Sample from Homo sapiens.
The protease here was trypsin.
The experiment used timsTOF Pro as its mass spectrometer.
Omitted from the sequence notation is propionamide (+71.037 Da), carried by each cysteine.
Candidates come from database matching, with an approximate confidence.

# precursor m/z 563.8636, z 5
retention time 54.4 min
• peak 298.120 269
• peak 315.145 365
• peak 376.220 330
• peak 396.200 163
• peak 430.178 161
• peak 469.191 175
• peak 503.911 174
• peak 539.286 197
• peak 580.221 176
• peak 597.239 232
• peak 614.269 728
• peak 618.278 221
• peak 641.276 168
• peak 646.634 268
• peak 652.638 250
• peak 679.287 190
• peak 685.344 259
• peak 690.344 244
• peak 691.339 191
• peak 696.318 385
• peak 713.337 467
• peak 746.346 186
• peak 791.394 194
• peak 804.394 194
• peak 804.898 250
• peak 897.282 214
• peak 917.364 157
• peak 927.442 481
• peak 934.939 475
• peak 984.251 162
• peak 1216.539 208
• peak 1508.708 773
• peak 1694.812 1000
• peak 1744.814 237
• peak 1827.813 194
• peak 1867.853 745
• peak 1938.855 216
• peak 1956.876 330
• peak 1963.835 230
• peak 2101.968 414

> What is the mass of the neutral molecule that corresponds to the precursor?
2814.282 Da, the result of (m/z minus 1.00728) times 5.

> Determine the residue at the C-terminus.
Residue: lysine (K).

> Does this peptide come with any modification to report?
None.

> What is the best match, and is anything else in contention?
WQQGNVFSCSVMHEALHNHYTQK
Probability correct: 0.99

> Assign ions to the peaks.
{"y3 +TQK": 376.220, "y4 +Y": 539.286, "y7 +HNH": 927.442, "y12": 1508.708, "y13++ +V": 804.394, "y14 +S": 1694.812, "y15++ +C": 934.939, "y16+++ +S": 652.638, "b2 +WQ": 315.145, "b5 +QGN": 614.269, "b6 +V": 713.337, "y12-NH3++": 746.346, "y16-NH3": 1938.855, "b2-NH3": 298.120, "b5-NH3": 597.239, "b6-NH3": 696.318, "a6": 685.344, "internal MHEA": 469.191, "y13++ iso1": 804.898}

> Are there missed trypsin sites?
Count: 0.

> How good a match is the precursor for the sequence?
That is an error of +2.2 ppm, since the calculated m/z is 563.8624.